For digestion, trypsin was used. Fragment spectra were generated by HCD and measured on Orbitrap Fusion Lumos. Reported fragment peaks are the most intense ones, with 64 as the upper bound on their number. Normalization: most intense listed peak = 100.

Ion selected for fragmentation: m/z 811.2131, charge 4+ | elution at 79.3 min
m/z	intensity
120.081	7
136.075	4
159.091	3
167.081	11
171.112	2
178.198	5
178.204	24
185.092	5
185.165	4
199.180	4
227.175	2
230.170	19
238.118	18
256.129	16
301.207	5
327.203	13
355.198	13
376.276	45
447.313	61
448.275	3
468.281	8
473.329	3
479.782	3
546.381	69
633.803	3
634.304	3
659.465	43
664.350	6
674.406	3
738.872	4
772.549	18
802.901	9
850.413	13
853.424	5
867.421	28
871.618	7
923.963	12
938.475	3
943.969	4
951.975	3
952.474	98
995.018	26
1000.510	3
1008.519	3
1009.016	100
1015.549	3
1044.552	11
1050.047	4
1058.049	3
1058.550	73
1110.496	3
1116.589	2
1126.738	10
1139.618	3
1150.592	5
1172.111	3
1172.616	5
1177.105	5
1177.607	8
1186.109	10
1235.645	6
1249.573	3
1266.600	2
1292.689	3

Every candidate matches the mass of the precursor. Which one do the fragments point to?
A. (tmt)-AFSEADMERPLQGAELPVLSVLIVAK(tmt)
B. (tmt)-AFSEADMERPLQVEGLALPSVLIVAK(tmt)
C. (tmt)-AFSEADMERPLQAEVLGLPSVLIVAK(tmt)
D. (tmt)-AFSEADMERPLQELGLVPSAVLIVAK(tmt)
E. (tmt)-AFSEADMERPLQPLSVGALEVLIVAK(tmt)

Option D: (tmt)-AFSEADMERPLQELGLVPSAVLIVAK(tmt).

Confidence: very strong
Identified fragments: {"376.28": "y1", "447.31": "y2", "546.38": "y3", "659.47": "y4", "772.55": "y5", "871.62": "y6", "1126.74": "y9", "301.21": "b1", "448.28": "b2", "664.35": "b4", "850.41": "b6", "1110.50": "b8", "1266.60": "b9", "633.80": "b9++", "738.87": "b11++", "802.90": "b12++", "867.42": "b13++", "923.96": "b14++", "952.47": "b15++", "1009.02": "b16++", "1058.55": "b17++", "1150.59": "b19++", "1186.11": "b20++", "1235.65": "b21++", "1249.57": "b9-NH3", "943.97": "b15-NH3++", "1000.51": "b16-NH3++", "1050.05": "b17-NH3++", "1177.11": "b20-H2O++", "1177.61": "b20-NH3++", "167.08": "internal PS-H2O", "171.11": "internal LG", "185.09": "internal PS", "199.18": "internal LI-CO", "227.18": "internal LI", "238.12": "internal PSA-H2O", "256.13": "internal PSA", "355.20": "internal VPSA", "468.28": "internal PSAVL", "120.08": "immonium F", "230.17": "cleaved tag", "634.30": "b9++ iso1"}